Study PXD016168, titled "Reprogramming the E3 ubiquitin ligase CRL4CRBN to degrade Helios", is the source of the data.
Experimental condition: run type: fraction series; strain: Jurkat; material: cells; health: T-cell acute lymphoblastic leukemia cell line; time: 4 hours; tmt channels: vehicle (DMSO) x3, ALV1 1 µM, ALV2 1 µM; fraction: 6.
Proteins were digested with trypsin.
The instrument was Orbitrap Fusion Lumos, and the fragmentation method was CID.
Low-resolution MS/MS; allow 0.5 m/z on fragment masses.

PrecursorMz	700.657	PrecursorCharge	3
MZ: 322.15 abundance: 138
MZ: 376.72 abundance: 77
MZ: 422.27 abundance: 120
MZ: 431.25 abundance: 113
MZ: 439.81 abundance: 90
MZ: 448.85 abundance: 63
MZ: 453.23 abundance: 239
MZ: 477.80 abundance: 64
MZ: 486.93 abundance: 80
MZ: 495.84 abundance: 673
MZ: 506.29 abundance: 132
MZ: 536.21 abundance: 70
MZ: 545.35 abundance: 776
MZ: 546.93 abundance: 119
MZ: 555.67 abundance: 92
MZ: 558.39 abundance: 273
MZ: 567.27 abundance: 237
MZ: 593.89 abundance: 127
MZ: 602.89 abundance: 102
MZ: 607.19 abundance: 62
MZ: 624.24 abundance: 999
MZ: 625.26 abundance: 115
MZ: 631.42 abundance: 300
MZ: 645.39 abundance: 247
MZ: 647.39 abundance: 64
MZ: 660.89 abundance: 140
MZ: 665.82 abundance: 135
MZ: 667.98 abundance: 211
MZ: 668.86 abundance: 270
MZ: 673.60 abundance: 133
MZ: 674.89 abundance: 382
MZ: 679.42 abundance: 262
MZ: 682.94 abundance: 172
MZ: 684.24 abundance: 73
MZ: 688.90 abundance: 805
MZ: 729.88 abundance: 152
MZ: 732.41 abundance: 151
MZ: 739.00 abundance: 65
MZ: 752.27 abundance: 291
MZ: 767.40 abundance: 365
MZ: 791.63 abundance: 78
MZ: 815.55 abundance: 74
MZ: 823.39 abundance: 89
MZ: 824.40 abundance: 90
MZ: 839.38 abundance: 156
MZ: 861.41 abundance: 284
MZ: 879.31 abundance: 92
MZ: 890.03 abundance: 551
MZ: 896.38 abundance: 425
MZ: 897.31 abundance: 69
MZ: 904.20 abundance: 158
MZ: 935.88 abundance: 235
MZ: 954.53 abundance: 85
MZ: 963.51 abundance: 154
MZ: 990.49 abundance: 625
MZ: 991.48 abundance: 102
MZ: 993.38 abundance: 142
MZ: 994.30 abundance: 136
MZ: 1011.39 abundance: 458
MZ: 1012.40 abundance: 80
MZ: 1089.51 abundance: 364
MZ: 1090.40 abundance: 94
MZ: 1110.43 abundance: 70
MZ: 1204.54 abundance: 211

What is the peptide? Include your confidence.
[+229.1629]-AGSISSEEVDGSQGNMM[+15.9949]R (prob. 95%); alternatively [+229.1629]-AGSISSEEVDGSQGNM[+15.9949]MR (prob. 5%)
Positional isomers that this scan does not fully resolve.

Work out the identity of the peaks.
322.15 = y2; 376.72 = y6++; 448.85 = y8++; 453.23 = y3; 495.84 = b8++; 506.29 = y9++; 536.21 = b9-H2O++; 545.35 = b9++; 555.67 = y10++; 558.39 = b4; 567.27 = y4; 593.89 = b10-H2O++; 602.89 = b10++; 607.19 = y5-NH3; 624.24 = y5; 625.26 = y5 M+1; 631.42 = b11++; 645.39 = b5; 665.82 = b12-H2O++; 674.89 = b12++; 729.88 = b13-H2O++; 732.41 = b6; 739.00 = b13++; 752.27 = y6; 767.40 = b14++; 815.55 = b15-H2O++; 824.40 = b15++; 839.38 = y7; 861.41 = b7; 879.31 = y8-NH3; 890.03 = b16++; 896.38 = y8; 897.31 = y8 M+1; 954.53 = b17-H2O++; 963.51 = b17++; 990.49 = b8; 991.48 = b8 M+1; 993.38 = y9-H2O; 1011.39 = y9; 1012.40 = y9 M+1; 1089.51 = b9; 1090.40 = b9 M+1; 1110.43 = y10; 1204.54 = b10

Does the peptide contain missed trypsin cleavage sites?
No missed cleavages.

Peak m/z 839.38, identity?
The ion y7 gives the peak at m/z 839.38; it corresponds to the last 7 residues (SQGNMMR), charge 1+.